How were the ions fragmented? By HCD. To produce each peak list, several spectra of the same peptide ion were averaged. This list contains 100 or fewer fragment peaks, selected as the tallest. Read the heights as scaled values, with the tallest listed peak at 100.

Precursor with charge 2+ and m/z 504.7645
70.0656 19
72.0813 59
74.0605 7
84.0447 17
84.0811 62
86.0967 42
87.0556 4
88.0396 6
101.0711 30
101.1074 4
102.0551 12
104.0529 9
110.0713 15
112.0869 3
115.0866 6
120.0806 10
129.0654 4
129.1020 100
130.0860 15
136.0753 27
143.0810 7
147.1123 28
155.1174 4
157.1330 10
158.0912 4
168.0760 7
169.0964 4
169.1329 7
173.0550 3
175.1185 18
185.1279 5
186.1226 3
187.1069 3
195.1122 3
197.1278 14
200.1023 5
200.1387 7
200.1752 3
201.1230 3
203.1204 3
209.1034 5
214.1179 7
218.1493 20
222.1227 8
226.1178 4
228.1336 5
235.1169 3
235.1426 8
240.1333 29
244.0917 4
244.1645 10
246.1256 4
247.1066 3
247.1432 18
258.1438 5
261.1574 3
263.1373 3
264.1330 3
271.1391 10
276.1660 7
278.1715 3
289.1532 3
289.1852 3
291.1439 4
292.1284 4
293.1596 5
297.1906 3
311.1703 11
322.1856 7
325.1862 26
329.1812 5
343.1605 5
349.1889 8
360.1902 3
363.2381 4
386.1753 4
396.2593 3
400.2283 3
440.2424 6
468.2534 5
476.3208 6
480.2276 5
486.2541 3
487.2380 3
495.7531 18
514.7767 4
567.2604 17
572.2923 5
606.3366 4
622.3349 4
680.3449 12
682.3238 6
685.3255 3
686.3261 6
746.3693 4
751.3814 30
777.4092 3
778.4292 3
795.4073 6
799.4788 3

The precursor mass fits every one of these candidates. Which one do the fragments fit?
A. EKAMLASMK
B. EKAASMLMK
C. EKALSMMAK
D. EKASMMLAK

Answer: C
Ion types: b and y; matched: 6 for A, 8 for B, 10 for C and 7 for D.

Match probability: 0.99
Matched peaks:
- 147.1123: y1
- 218.1493: y2
- 349.1889: y3
- 480.2276: y4
- 567.2604: y5
- 680.3449: y6
- 751.3814: y7
- 440.2424: y8^2
- 258.1438: b2
- 329.1812: b3
- 129.1020: y1-18
- 130.0860: y1-17
- 200.1387: y2-18
- 201.1230: y2-17
- 240.1333: b2-18
- 311.1703: b3-18
- 102.0551: a1
- 495.7531: precursor-18^2
- 84.0447: imm E-18
- 84.0811: imm K-17
- 86.0967: imm L/I
- 101.1074: imm K
- 104.0529: imm M